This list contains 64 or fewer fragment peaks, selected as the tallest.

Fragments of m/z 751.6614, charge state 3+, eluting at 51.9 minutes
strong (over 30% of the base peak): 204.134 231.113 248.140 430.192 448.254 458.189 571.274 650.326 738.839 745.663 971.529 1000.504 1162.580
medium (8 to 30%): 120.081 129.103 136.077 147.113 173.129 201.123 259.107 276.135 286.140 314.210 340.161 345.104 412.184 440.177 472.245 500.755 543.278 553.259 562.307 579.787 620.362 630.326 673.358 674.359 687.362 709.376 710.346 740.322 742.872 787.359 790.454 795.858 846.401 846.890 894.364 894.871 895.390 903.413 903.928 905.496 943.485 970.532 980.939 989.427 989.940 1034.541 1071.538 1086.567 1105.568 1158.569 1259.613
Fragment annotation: 120.081 -> immonium F, 129.103 -> y1-H2O, 147.113 -> y1, 204.134 -> y2, 248.140 -> a2, 259.107 -> b2-NH3, 276.135 -> b2, 448.254 -> y4, 472.245 -> y8(2+), 500.755 -> y9(2+), 562.307 -> y5, 571.274 -> y11-NH3(2+), 579.787 -> y11(2+), 709.376 -> y6, 738.839 -> y14(2+), 745.663 -> precursor-H2O(3+), 787.359 -> y15-NH3(2+), 795.858 -> y15(2+), 894.364 -> b17-H2O(2+), 894.871 -> b17-NH3(2+), 903.413 -> y17(2+), 943.485 -> y8, 989.427 -> y19(2+), 1000.504 -> y9, 1071.538 -> y10, 1158.569 -> y11, 1259.613 -> y12
Plausible peptides:
* QFGDNTNGC(cam)TSAGPHFNPFGK | confident, 99%
Formula: C97H137N29O32S; Monoisotopic mass: 2251.9705 Da; Mass error: -3.6 ppm; Matched intensity: 42%; Bond coverage: 14 of 20; Organism: Aspergillus oryzae; Order taken from the database: Q1-F2, G3-D4, N5-T6, G8-C9, P14-H15, P18-F19

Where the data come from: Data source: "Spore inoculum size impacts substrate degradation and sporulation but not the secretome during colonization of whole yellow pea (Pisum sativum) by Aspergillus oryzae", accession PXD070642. The study covers Lathyrus oleraceus and Aspergillus oryzae RIB40. Recorded for this sample: material: aqueous extract of colonized pea; time: 7 days; medium: whole yellow pea (solid-state fermentation). Cleaved with trypsin. Spectra were acquired on Orbitrap Exploris 480.